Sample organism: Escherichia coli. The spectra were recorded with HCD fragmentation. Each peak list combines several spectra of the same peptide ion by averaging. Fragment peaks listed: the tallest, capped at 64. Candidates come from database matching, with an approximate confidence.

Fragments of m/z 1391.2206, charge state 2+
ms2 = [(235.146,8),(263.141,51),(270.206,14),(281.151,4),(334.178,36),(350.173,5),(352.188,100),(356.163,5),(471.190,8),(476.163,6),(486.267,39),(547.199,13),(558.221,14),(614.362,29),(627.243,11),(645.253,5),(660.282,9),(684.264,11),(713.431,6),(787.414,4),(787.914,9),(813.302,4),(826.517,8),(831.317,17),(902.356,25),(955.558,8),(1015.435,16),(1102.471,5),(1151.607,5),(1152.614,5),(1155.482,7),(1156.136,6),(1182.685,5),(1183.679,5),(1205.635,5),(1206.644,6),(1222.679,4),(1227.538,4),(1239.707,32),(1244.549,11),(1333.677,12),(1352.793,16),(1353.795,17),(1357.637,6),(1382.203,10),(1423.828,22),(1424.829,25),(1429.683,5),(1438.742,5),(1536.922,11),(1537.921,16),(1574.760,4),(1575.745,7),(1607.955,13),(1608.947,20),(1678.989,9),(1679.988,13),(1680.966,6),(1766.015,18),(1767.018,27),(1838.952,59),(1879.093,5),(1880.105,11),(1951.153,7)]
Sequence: C(pyrocam)IVDSSGEALSAALAIGN(deam)IELVKPNQK [very strong]
Monoisotopic mass: 2780.4266 Da | Protein: ATP-dependent 6-phosphofructokinase isozyme 2 (pfkB, P06999) | Protein positions: 163-189
Assigned peaks:
ion	m/z
y4	486.27
y5 +K	614.36
y6 +V	713.43
y7 +L	826.52
y8 +E	955.56
y10 +N(deam)I	1183.68
y12 +IG	1353.80
y13 +A	1424.83
y14 +L	1537.92
y15 +A	1608.95
y16 +A	1679.99
y17 +S	1767.02
y18 +L	1880.11
y19 +A	1951.15
y23(2+)	1156.14
b3 +C(pyrocam)IV	356.16
b4 +D	471.19
b5 +S	558.22
b6 +S	645.25
b8 +GE	831.32
b9 +A	902.36
b10 +L	1015.44
b11 +S	1102.47
b13 +AA	1244.55
b14 +L	1357.64
y11-H2O	1222.68
b6-H2O	627.24
b7-H2O	684.26
b8-H2O	813.30
b12-H2O	1155.48
prec-H2O(2+)	1382.20
y16 13C	1680.97